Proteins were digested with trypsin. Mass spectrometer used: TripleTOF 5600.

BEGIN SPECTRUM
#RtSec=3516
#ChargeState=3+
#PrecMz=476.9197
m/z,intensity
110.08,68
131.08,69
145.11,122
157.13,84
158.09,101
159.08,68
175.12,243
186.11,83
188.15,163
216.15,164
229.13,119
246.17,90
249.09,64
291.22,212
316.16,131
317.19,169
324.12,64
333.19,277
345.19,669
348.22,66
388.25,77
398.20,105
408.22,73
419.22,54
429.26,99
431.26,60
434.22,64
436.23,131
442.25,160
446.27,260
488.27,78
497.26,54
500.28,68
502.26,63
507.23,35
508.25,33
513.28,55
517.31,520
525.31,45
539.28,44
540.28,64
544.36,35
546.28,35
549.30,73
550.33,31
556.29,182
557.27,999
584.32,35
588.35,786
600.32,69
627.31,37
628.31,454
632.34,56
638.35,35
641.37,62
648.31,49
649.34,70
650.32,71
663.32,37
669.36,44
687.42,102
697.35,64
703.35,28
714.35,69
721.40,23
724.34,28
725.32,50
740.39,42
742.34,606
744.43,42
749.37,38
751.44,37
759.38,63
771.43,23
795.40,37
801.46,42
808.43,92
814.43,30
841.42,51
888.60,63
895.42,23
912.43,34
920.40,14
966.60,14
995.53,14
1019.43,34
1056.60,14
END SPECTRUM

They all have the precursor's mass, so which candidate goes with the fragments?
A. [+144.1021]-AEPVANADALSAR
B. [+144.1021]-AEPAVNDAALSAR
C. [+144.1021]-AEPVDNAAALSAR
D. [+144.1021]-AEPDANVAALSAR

Candidate D.

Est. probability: 99%
Assigned peaks: 158.09 y1-NH3, 175.12 y1, 188.15 a1, 216.15 b1, 229.13 y2-NH3, 316.16 y3-NH3, 317.19 a2, 333.19 y3, 345.19 b2, 442.25 b3, 446.27 y4, 500.28 y5-NH3, 517.31 y5, 557.27 b4, 588.35 y6, 600.32 a5, 628.31 b5, 687.42 y7, 724.34 b6-H2O, 725.32 b6-NH3, 742.34 b6, 801.46 y8, 841.42 b7, 895.42 b8-NH3